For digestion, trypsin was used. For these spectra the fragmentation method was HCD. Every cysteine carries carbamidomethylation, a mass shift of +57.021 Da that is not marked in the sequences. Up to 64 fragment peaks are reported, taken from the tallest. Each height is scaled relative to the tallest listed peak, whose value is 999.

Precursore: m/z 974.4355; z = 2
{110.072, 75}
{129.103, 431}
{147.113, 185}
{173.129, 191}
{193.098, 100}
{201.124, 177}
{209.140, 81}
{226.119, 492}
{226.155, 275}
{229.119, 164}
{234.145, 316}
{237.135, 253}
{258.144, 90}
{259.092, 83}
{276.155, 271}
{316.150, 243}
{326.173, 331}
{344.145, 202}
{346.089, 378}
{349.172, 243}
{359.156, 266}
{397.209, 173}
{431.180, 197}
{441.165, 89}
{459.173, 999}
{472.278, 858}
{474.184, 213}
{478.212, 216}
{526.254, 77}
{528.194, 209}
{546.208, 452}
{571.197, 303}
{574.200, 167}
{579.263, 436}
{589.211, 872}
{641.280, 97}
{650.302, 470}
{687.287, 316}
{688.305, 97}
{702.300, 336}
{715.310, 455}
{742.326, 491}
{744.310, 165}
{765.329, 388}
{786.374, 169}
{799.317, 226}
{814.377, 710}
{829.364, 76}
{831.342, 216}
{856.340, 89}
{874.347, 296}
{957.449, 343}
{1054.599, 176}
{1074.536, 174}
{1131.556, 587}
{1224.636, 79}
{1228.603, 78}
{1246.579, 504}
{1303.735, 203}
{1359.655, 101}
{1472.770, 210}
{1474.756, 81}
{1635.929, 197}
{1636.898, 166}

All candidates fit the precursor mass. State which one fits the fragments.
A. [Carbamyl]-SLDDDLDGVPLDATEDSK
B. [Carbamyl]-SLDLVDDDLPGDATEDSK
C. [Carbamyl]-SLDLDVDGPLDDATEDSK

A, that is, [Carbamyl]-SLDDDLDGVPLDATEDSK.

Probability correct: 0.99
Interpreted peaks: 129.103 y1-18 | 147.113 y1 | 201.124 internal-LD-28 | 226.119 b2-18 | 229.119 internal-LD | 234.145 y2 | 326.173 internal-PLD | 344.145 internal-LDD | 346.089 internal-DDD | 349.172 y3 | 359.156 b3 | 397.209 internal-PLDA | 459.173 internal-LDDD | 474.184 b4 | 478.212 y4 | 571.197 b5-18 | 579.263 y5 | 589.211 b5 | 650.302 y6 | 702.300 b6 | 765.329 y7 | 799.317 b7-18 | 856.340 b8-18 | 874.347 b8 | 957.449 y9-18 | 1074.536 y10 | 1131.556 y11 | 1246.579 y12 | 1359.655 y13